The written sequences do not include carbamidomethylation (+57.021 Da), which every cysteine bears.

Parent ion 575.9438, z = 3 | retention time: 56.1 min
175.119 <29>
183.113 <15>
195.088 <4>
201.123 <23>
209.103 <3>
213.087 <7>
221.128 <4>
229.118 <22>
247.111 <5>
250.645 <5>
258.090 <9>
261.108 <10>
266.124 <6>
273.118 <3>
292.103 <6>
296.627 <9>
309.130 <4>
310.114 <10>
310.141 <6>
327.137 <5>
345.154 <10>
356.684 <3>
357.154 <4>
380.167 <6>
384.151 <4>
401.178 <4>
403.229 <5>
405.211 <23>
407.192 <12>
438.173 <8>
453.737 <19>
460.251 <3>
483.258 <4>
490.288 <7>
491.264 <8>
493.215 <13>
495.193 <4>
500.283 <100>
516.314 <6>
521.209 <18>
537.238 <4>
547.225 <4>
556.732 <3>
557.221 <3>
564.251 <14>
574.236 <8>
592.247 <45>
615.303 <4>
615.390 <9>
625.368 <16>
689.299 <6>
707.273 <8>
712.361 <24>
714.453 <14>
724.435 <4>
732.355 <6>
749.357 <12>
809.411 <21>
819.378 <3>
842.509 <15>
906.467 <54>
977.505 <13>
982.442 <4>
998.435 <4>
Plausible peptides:
* IDPDNGHAPPPDPIDR	99%
Mods: none
Formula: C74H112N22O26
Monoisotopic mass: 1724.8118 Da
Error: -1.3 ppm
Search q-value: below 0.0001
From protein: Serine protease, subtilase family (SPOA0205, Q5LL24)
Position in protein: 765-780
Species: Ruegeria pomeroyi
Neutral mass: 1724.810 Da
Order taken from the database: I1-D2, P3-H7, I14-D15
Annotated peaks:
| m/z | ion |
|---|---|
| 175.119 | y1 |
| 195.088 | int(GH) |
| 201.123 | a2 |
| 209.103 | int(HA) |
| 213.087 | int(DP) |
| 229.118 | b2 |
| 250.645 | y4^2+ |
| 266.124 | int(GHA) |
| 273.118 | y2-NH3 |
| 309.130 | int(NGH) |
| 310.141 | int(PPD) |
| 356.684 | y6^2+ |
| 380.167 | int(NGHA) |
| 384.151 | int(PDNG) |
| 403.229 | y3 |
| 405.211 | y7^2+ |
| 407.192 | int(PPPD) |
| 453.737 | y8^2+ |
| 483.258 | y4-NH3 |
| 500.283 | y4 |
| 521.209 | int(PDNGH) |
| 592.247 | int(PDNGHA) |
| 615.303 | y5 |
| 712.361 | y6 |
| 749.357 | y14^2+ |
| 809.411 | y7 |
| 906.467 | y8 |
| 977.505 | y9 |

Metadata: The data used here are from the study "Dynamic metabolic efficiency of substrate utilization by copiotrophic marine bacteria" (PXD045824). Species listed for the study: Alteromonas macleodii and Ruegeria pomeroyi DSS-3. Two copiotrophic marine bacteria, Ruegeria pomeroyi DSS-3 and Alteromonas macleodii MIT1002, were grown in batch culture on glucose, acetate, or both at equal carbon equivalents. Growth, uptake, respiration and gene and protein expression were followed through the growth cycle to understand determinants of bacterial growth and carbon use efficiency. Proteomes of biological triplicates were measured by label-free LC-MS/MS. Experimental condition: strain: DSS-3; material: cells; medium: acetate. Protease used: trypsin. These spectra were measured on Orbitrap Fusion.